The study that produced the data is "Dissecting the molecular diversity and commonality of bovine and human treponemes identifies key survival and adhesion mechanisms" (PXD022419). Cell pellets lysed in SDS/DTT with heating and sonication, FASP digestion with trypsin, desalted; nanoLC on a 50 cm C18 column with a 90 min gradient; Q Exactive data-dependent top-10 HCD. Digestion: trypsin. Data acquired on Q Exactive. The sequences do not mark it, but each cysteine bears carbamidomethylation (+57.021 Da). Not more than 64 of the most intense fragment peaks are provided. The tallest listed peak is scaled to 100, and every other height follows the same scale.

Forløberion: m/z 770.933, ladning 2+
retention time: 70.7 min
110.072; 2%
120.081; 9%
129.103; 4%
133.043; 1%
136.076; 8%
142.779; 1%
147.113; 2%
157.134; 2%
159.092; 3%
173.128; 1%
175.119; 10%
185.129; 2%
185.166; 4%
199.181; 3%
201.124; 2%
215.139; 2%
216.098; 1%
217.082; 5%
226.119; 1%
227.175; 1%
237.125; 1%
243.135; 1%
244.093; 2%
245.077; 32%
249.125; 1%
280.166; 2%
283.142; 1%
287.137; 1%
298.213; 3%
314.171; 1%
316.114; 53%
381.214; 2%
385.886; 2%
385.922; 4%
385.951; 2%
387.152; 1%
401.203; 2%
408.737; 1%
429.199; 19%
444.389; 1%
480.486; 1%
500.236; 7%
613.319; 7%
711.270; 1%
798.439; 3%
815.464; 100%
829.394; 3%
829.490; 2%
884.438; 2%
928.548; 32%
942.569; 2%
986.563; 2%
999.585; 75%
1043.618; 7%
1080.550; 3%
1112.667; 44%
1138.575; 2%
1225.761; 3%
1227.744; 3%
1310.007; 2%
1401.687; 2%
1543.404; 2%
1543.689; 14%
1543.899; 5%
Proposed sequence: DEALIAIPSITIER 99%
Modifications: none | Intensity explained: 78% | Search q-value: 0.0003 | Protein: Polysaccharide biosynthesis protein (FUT82_03130, A0A0B7GR84) | Residues: 71-84 | Observed mass: 1539.851 Da | Order taken from the database: D1-E2, P8-E13
Ions assigned:
110.072; 2% <none>
120.081; 9% <none>
129.103; 4% <none>
133.043; 1% <none>
136.076; 8% <none>
142.779; 1% <none>
147.113; 2% <none>
157.134; 2% <internal AL-CO>
159.092; 3% <none>
173.128; 1% <internal SI-CO>
175.119; 10% <y(1)>
185.129; 2% <internal AL>
185.166; 4% <none>
199.181; 3% <internal LI-CO>
201.124; 2% <internal SI>
215.139; 2% <internal IT>
216.098; 1% <none>
217.082; 5% <a(2)>
226.119; 1% <none>
227.175; 1% <internal LI>
237.125; 1% <none>
243.135; 1% <internal IE>
244.093; 2% <none>
245.077; 32% <b(2)>
249.125; 1% <none>
280.166; 2% <none>
283.142; 1% <none>
287.137; 1% <y(2)-NH3>
298.213; 3% <internal ALI>
314.171; 1% <internal EAL>
316.114; 53% <b(3)>
381.214; 2% <none>
385.886; 2% <none>
385.922; 4% <none>
385.951; 2% <none>
387.152; 1% <none>
401.203; 2% <a(4)>
408.737; 1% <none>
429.199; 19% <b(4)>
444.389; 1% <none>
480.486; 1% <none>
500.236; 7% <none>
613.319; 7% <b(6)>
711.270; 1% <none>
798.439; 3% <y(7)-NH3>
815.464; 100% <y(7)>
829.394; 3% <none>
829.490; 2% <none>
884.438; 2% <none>
928.548; 32% <y(8)>
942.569; 2% <none>
986.563; 2% <none>
999.585; 75% <y(9)>
1043.618; 7% <none>
1080.550; 3% <none>
1112.667; 44% <y(10)>
1138.575; 2% <none>
1225.761; 3% <y(11)>
1227.744; 3% <none>
1310.007; 2% <none>
1401.687; 2% <none>
1543.404; 2% <none>
1543.689; 14% <none>
1543.899; 5% <none>